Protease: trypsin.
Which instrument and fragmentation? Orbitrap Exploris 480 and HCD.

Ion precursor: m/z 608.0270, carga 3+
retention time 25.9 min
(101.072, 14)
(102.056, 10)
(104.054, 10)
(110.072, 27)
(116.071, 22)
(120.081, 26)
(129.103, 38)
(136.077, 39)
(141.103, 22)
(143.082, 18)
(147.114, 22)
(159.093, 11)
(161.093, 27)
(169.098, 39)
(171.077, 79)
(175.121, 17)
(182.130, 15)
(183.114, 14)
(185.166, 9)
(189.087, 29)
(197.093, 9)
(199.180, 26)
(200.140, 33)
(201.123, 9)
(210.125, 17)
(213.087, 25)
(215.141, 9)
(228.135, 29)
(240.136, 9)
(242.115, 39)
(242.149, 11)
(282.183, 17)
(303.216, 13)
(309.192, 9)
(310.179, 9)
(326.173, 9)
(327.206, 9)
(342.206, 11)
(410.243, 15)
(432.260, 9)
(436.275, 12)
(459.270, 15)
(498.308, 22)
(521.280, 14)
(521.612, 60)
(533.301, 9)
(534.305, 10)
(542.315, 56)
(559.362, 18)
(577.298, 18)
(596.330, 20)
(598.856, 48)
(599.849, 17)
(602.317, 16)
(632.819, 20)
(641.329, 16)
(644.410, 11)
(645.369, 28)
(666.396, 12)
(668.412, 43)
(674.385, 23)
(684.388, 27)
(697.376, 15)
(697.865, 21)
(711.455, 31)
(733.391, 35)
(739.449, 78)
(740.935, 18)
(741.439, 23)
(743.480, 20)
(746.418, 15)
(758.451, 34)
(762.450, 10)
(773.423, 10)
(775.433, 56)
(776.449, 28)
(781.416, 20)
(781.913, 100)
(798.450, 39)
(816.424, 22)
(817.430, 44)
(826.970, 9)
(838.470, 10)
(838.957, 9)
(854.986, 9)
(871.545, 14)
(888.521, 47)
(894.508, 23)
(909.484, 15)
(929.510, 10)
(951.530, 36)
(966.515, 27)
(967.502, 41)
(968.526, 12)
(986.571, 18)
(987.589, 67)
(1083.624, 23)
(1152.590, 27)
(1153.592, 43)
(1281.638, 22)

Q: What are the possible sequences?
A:
1) RLLDLGAPDIIVRNEK (prob. 99%)

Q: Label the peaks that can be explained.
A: 102.056 = Imm-E; 129.103 = y1-H2O+; 147.114 = y1+; 410.243 = b8-NH3++; 436.275 = y7++; 498.308 = b4+; 533.301 = y9-H2O++; 542.315 = y9++; 645.369 = y5+; 668.412 = b6+; 711.455 = a7+; 739.449 = b7+; 741.439 = y6-NH3+; 758.451 = y6+; 838.470 = b15++; 871.545 = y7+; 951.530 = b9+; 986.571 = y8+; 1083.624 = y9+
Looks chimeric with: STAPALQWGYNSLERK/3 at m/z 607.65, with 189.087 = b2+; 303.216 = y2+; 432.260 = y3+; 746.418 = y6+; 909.484 = y7+; 1152.590 = y9+